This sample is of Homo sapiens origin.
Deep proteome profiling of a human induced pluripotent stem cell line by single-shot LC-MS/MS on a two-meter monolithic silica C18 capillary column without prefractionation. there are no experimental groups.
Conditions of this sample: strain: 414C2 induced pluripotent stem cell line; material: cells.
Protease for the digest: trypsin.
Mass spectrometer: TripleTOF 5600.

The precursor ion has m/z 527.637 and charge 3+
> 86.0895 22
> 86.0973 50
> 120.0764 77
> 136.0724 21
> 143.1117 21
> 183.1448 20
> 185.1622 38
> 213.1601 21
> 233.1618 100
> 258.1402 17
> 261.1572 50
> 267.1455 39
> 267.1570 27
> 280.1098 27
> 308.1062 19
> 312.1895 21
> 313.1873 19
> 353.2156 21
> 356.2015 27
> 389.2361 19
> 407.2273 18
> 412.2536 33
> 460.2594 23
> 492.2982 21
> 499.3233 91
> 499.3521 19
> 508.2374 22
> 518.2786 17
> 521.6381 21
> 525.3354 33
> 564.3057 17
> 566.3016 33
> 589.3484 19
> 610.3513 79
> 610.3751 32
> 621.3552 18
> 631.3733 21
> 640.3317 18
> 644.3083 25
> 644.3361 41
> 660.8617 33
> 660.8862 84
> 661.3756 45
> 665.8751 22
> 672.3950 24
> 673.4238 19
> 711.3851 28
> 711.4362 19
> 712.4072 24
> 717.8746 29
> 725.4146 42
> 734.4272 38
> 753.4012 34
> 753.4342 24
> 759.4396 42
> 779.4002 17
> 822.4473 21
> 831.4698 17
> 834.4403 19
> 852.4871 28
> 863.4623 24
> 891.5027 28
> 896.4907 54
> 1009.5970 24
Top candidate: IFTPLLHQIELEK
Probability correct: 0.90
Competing matches: LVQAIFPTPDPAALK, probability 0.05
Formula: C75H121N17O20; Monoisotopic mass: 1579.8974 Da; Explained intensity: 34%; Residues whose order the peaks leave open: P4-L6, L11-K13
Marked peaks (first sequence):
y3 389.24
y4 518.28
y5 631.37
y6 759.44
y7 896.49
y10++ 610.35
y11++ 660.89
y12++ 734.43
b2 261.16
y2-H2O 258.14
y12-H2O++ 725.41
a2 233.16
p-H2O+++ 521.64
internal LLHQ 492.30
internal PLLHQ 589.35
L/I immonium 86.10